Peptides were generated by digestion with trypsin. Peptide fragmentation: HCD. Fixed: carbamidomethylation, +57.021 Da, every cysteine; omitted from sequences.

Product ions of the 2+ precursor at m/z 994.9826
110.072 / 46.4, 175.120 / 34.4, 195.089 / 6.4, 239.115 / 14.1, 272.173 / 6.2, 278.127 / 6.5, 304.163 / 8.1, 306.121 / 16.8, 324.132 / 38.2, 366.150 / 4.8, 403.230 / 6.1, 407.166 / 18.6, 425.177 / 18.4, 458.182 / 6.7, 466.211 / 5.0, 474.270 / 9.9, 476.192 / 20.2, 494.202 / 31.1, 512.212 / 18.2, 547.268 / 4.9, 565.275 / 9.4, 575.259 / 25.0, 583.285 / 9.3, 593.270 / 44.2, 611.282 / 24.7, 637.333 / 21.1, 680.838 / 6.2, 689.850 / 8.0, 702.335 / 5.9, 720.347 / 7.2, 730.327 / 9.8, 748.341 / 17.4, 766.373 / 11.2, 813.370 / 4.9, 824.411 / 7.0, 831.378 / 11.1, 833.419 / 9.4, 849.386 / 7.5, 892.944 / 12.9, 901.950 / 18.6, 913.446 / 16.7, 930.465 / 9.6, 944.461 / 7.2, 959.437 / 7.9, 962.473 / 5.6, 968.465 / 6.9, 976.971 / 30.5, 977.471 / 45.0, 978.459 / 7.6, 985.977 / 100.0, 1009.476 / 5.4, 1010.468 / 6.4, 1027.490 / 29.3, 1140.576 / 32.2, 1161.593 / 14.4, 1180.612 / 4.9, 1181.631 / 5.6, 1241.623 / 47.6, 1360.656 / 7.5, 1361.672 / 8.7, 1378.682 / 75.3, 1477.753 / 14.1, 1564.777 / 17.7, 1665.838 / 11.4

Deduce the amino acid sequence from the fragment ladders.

The precursor appears at m/z 994.9826 with charge 2+; its neutral mass is 1987.951 Da.

We read the y series from the C-terminus, starting from water plus a proton (19.018):
y1 175.120: +156.102 = R
y2 304.163: +129.043 = E
y3 403.230: +99.067 = V
y4 474.270: +71.040 = A
y5 637.333: +163.063 = Y
y6 766.373: +129.040 = E
y7 913.446: +147.073 = F
y8 1027.490: +114.044 = N
y9 1140.576: +113.086 = L/I
y10 1241.623: +101.047 = T
y11 1378.682: +137.059 = H
y12 1477.753: +99.071 = V
y13 1564.777: +87.024 = S
y14 1665.838: +101.061 = T
Gap from the last y ion to MH+: 323.12 = tentatively H + W, order unknown

b series, reading in from the N-terminus, initial value a proton (1.007):
b? 324.132: +323.125 = tentatively H + W, order unknown
b? 425.177: +101.045 = T
b? 512.212: +87.035 = S
b? 611.282: +99.070 = V
b? 748.341: +137.059 = H
b? 849.386: +101.045 = T
b? 962.473: +113.087 = L/I

Sequence with mass gaps: <gap 323.125>TSVHTLNFEYAVER. L = Leu or Ile.

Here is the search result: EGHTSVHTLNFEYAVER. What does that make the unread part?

Gap 323.125 -> EGH (323.123)
Whole peptide: calculated 1987.939 Da, measured 1987.951.

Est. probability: 99%
Identified fragments: 175.120 is y1, 304.163 is y2, 403.230 is y3, 474.270 is y4, 637.333 is y5, 766.373 is y6, 913.446 is y7, 1027.490 is y8, 1140.576 is y9, 1241.623 is y10, 1378.682 is y11, 689.850 is y11++, 1477.753 is y12, 1564.777 is y13, 1665.838 is y14, 833.419 is y14++, 901.950 is y15++, 930.465 is y16++, 324.132 is b3, 425.177 is b4, 512.212 is b5, 611.282 is b6, 748.341 is b7, 849.386 is b8, 962.473 is b9, 1009.476 is y8-H2O, 1010.468 is y8-NH3, 680.838 is y11-H2O++, 824.411 is y14-H2O++, 892.944 is y15-H2O++, 306.121 is b3-H2O, 407.166 is b4-H2O, 494.202 is b5-H2O, 593.270 is b6-H2O, 730.327 is b7-H2O, 831.378 is b8-H2O, 944.461 is b9-H2O, 583.285 is a6, 720.347 is a7, 985.977 is precursor-H2O++, 195.089 is int(GH), 239.115 is int(HT), 110.072 is imm H